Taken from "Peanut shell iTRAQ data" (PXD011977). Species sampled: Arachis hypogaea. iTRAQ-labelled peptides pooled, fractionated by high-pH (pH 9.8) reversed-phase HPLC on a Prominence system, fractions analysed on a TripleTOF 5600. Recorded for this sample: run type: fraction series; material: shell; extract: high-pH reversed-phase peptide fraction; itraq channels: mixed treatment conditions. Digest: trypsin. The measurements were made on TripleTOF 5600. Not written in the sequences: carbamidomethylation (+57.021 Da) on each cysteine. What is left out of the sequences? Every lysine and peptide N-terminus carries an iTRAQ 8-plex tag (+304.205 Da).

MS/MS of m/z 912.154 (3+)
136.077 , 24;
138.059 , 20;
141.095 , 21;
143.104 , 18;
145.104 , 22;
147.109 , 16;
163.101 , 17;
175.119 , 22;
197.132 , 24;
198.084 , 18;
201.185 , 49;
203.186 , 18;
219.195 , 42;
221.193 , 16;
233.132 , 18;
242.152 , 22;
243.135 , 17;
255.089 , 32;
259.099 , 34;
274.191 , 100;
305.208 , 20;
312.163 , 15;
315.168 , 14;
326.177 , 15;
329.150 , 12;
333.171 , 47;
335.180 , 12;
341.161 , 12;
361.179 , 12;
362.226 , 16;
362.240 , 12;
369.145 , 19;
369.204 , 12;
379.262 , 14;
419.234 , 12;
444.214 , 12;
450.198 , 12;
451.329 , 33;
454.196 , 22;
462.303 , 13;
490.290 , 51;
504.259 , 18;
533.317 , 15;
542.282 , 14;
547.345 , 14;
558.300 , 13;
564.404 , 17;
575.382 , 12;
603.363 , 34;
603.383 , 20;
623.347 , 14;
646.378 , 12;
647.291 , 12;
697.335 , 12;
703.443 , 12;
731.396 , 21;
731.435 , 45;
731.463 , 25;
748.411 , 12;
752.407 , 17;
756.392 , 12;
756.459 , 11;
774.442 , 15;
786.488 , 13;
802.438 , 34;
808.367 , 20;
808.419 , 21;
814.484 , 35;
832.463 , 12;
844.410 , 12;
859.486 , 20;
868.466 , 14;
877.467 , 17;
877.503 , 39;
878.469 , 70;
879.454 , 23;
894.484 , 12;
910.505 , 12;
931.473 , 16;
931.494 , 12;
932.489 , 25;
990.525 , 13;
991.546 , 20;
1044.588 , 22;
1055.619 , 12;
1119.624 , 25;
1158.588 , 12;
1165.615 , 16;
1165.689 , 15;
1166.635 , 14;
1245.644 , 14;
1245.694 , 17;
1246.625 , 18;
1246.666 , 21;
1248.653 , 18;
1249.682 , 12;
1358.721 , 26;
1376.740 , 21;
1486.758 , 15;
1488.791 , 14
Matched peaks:
175.12	y1 +R
274.19	y2 +V
731.40	y6
802.44	y7 +A
931.49	y8 +E
1044.59	y9 +L
1245.64	y11 +SN
1358.72	y12 +I
1486.76	y13 +Q
808.42	y14 2+ +E
362.24	b1 +G
490.29	b2 +Q
603.38	b3 +L
731.44	b4 +Q
878.47	b5 +M(+15.99)
991.55	b6 +I
1119.62	b7 +Q
1248.65	b8 +E
1376.74	b9 +Q
1055.62	b7-CH4SO
462.30	a2
575.38	a3
703.44	a4
315.17	ISN internal
Candidates:
* GQLQM(+15.99)IQEQISNLEAQITDVR (confidence 0.99)
Calculated monoisotopic mass: 2733.4274 Da | Intensity explained: 31% | Backbone bonds with an ion: 16 of 20 | Protein: Keratin, type I cytoskeletal 9 (KRT9, P35527) | Residues the ladder does not order: S11-N12, Q16-D19